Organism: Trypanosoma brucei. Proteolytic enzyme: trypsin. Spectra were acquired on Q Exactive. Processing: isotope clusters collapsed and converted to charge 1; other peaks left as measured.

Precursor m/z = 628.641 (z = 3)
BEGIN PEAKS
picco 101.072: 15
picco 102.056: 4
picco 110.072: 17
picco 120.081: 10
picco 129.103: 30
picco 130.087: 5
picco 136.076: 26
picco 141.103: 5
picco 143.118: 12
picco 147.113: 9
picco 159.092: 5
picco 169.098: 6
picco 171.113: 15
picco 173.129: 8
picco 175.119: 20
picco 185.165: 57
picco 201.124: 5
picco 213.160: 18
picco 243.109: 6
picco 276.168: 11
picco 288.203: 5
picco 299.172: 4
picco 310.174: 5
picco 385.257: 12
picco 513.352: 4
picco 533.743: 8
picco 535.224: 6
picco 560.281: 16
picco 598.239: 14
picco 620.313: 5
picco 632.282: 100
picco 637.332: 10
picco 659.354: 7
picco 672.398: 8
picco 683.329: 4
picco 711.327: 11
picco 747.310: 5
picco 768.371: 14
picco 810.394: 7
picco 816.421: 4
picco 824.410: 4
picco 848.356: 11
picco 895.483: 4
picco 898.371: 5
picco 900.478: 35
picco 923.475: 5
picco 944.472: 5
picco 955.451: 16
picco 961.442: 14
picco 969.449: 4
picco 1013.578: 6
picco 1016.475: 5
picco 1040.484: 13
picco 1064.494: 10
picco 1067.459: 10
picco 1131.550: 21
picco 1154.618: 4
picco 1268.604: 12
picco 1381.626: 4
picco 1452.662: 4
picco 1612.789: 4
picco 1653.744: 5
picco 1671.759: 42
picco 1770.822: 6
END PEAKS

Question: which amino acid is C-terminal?
R = arginine.

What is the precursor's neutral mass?
Computed: 1882.901 Da. Method: (m/z − 1.00728) × 3.

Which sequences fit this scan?
- LVAC[Carbamidomethyl]ATHGILTDPAC[Carbamidomethyl]ER 99%

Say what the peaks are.
175.119 y1, 535.224 y4, 632.282 y5, 747.310 y6, 848.356 y7, 961.442 y8, 1131.550 y10, 1268.604 y11, 1671.759 y15, 1770.822 y16, 213.160 b2, 810.394 b8, 923.475 b9, 1653.744 y15-H2O, 185.165 a2, 895.483 a9, 141.103 PA-CO internal, 143.118 VA-CO internal, 169.098 PA internal, 171.113 VA internal, 102.056 immonium E, 110.072 immonium H

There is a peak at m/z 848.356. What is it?
m/z 848.356 is labelled y7, which refers to the last 7 residues (TDPACER), charge 1+.

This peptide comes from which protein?
ribose-phosphate diphosphokinase (Tb11.02.0530, Q386K8), residues 369 to 385.